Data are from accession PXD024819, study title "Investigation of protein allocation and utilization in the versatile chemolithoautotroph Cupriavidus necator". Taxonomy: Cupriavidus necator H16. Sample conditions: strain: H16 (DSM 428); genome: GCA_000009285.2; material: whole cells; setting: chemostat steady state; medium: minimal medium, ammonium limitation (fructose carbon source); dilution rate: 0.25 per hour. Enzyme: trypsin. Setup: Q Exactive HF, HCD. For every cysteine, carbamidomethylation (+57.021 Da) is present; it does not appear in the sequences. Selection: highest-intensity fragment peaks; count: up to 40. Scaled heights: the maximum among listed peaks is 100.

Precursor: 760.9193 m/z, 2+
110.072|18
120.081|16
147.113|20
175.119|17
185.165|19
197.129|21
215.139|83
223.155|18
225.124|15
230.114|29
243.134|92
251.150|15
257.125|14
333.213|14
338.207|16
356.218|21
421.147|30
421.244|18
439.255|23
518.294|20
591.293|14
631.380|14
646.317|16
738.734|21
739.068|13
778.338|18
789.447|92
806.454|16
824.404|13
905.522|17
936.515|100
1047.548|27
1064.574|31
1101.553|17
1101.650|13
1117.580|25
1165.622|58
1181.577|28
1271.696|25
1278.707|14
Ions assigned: 147.113 [y1] | 333.213 [y3] | 518.294 [y5] | 631.380 [y6] | 789.447 [y8] | 936.515 [y9] | 1064.574 [y10] | 1165.622 [y11] | 1278.707 [y12] | 243.134 [b2] | 356.218 [b3] | 1117.580 [b10] | 1047.548 [y10-NH3] | 225.124 [b2-H2O] | 338.207 [b3-H2O] | 439.255 [b4-H2O] | 215.139 [a2] | 230.114 [int. TQ] | 120.081 [imm F]
Top hit: ELLTQFGTLNASVK
Certainty: 0.99
Monoisotopic mass: 1519.8246 Da
Precursor mass error: -0.4 ppm
Matched intensity: 65%
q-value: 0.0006
Protein's organism: Cupriavidus necator
Neutral mass: 1519.824 Da